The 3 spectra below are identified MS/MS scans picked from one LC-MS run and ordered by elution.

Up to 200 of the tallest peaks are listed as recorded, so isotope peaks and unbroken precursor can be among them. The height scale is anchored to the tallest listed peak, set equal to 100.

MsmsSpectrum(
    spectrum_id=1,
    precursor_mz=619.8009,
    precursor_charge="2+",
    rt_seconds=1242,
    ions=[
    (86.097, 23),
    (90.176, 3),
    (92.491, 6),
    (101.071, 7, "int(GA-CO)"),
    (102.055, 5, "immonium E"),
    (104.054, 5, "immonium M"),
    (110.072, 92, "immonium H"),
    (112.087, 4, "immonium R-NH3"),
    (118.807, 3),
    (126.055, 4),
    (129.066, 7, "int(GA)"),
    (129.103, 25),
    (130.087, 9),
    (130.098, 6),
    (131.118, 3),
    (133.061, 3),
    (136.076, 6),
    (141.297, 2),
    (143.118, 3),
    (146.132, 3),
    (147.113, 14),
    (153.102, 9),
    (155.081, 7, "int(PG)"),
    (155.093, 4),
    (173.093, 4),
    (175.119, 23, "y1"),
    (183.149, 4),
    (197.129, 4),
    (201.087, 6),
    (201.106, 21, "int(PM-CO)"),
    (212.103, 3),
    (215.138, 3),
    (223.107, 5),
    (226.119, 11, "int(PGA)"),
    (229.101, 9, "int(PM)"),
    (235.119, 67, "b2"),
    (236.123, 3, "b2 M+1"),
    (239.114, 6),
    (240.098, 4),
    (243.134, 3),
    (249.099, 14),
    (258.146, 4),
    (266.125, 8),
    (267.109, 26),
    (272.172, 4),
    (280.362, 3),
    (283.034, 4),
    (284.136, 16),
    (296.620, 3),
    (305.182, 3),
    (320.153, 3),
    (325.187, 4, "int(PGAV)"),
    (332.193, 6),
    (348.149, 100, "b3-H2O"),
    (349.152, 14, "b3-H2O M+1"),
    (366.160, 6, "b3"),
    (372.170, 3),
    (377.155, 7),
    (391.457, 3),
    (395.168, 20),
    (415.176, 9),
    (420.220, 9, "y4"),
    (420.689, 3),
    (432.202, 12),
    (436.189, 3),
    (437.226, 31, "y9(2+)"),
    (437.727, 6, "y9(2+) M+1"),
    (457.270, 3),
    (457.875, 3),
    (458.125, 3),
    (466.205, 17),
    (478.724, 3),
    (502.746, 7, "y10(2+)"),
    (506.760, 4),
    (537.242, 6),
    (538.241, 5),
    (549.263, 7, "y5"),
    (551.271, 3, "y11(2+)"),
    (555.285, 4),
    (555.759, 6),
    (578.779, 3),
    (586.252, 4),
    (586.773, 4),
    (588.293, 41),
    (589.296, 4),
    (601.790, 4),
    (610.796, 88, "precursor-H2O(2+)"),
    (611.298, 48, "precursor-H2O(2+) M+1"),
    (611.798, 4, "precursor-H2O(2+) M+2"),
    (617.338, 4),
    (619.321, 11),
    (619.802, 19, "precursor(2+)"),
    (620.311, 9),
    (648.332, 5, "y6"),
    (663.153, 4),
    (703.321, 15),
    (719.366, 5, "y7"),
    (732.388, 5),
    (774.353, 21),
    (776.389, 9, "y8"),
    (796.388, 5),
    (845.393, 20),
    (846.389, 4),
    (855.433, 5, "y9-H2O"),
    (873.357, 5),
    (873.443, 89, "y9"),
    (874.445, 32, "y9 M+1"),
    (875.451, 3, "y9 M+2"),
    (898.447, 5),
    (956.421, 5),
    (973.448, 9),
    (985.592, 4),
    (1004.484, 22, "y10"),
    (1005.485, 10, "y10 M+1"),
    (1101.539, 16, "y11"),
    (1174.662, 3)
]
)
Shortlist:
* HPMPGAVESASR - 0.99
Elemental formula: C51H83N17O17S; Precursor error: -0.1 ppm; Bonds covered: 9 of 11; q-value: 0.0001

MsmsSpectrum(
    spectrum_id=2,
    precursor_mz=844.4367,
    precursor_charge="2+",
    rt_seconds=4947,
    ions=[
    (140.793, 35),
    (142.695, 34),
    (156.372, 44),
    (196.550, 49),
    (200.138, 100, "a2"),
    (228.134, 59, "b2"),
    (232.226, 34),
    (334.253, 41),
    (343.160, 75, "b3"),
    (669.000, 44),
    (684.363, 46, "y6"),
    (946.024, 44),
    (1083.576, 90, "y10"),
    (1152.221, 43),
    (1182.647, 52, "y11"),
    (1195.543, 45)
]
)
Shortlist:
* NIDYVAQSIHEAVTK - 0.90
Elemental formula: C74H118N20O25; Precursor error: +0.7 ppm; Bonds covered: 5 of 14; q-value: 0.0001

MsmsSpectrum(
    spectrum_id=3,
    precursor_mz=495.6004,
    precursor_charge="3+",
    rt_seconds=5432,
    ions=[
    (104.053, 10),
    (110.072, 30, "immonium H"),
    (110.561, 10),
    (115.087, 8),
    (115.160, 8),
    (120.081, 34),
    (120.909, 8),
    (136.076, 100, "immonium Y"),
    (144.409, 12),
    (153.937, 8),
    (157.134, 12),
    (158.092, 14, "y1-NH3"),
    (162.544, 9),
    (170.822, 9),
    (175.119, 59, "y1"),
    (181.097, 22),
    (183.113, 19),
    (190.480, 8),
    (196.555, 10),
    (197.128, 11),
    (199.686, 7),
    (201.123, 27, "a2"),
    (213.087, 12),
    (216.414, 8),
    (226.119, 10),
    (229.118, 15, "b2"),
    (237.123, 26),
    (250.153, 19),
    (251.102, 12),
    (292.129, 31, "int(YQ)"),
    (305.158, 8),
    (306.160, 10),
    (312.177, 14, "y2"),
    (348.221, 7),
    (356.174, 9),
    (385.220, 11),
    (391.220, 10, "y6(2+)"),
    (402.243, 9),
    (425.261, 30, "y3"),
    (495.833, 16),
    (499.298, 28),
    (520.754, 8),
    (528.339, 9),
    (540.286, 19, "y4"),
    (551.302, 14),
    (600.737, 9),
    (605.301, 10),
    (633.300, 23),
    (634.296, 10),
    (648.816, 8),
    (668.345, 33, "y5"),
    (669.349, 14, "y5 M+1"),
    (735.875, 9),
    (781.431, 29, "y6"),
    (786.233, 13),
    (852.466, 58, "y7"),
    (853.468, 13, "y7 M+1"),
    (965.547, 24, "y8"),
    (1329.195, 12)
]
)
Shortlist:
* LDYQIALQDLHR - 0.99
Elemental formula: C66H105N19O20; Precursor error: +0.7 ppm; Bonds covered: 9 of 11; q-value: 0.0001

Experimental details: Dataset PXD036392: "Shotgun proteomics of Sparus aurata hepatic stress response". Sample: Sparus aurata. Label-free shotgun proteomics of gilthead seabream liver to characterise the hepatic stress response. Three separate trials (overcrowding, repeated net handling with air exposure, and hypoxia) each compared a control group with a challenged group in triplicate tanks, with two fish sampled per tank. Sample details: material: liver; trial: overcrowding; time: 54 days. Proteolysis: trypsin. What were the spectra measured on? Q Exactive.